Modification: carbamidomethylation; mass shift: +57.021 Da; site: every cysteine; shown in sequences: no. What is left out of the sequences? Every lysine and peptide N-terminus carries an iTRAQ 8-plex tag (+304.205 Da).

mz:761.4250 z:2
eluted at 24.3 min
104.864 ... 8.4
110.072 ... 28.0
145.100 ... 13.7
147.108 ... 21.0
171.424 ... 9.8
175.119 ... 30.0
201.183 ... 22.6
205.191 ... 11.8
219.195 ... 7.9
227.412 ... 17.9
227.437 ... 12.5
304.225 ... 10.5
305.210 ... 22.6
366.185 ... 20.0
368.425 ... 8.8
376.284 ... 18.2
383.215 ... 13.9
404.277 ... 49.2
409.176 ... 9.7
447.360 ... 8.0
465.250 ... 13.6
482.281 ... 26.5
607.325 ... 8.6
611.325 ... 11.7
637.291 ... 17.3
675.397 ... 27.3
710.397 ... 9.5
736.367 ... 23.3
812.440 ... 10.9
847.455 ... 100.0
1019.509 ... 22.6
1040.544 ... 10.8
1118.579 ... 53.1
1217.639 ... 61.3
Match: VVGDHVEVHAR
Est. probability: 0.99
Elemental formula: C59[13C]7H108N21[15N]O19
Monoisotopic mass: 1520.8366 Da
Share of listed intensity explained: 60%
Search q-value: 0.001
Neutral mass: 1520.835 Da
Fragment matches: 847.455 y(7); 1118.579 y(10); 404.277 b(1); 175.119 y(1); 110.072 H immonium; 675.397 b(4); 482.281 y(4); 305.210 intact tag; 1019.509 y(9); 366.185 y(3)-NH3; 376.284 a(1); 383.215 y(3); 465.250 y(4)-NH3; 611.325 y(5); 710.397 y(6)

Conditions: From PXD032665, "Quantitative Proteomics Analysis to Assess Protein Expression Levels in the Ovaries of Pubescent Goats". Organism(s): Capra hircus. Experimental condition: strain: Anhui white goat; material: ovary; itraq mix: prepubertal and pubertal ovaries. The proteins underwent trypsin digestion. Tandem mass spectra were obtained on Q Exactive HF.